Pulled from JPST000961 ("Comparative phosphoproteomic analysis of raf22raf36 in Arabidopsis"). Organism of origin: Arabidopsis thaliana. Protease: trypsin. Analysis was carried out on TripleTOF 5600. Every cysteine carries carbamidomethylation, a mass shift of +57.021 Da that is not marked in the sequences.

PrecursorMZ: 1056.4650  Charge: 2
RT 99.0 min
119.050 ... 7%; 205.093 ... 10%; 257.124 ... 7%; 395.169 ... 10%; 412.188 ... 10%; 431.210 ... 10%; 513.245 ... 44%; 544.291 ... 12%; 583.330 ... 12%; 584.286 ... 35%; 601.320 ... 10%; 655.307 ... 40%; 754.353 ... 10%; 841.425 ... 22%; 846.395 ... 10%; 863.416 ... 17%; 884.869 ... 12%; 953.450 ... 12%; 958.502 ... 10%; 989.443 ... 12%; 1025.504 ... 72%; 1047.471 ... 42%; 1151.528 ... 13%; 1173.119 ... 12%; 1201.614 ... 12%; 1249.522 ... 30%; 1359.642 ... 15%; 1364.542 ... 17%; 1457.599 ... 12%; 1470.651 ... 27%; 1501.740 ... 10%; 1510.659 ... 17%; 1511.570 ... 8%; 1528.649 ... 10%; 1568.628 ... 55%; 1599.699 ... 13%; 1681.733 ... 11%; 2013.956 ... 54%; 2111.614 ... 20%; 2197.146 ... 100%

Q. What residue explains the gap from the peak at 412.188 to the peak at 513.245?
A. Taking the difference yields 101.057, in agreement with threonine (T), residue mass 101.048.

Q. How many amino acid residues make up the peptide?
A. 20 residues in total.

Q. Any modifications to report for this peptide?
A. Yes. To be listed: phosphorylation on S10.

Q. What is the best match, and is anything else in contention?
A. TLESLGFDGS(ph)PSSVAATQQH, probability 99%

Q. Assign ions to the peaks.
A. y3 412.188, y4 513.245, y5 584.286, y6 655.307, y8 841.425, y10 1025.504, y12 1249.522, y13 1364.542, y15 1568.628, y16 1681.733, y17 2+ 884.869, b4 431.210, b5 544.291, b6 601.320, b8 863.416, b14 1457.599, b15 1528.649, b16 1599.699, y3-NH3 395.169, y12-H3PO4 1151.528, y15-H3PO4 1470.651, b10-H3PO4 989.443, b14-H3PO4 1359.642, b15-H2O 1510.659, b16-H3PO4 1501.740, precursor-H2O 2+ 1047.471, internal QQ 257.124

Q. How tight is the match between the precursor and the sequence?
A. The mass error is -2.6 ppm, as the calculated m/z is 1056.4677.

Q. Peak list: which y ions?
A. y3, y4, y5, y6, y8, y10, y12, y13, y15, y16 and y17.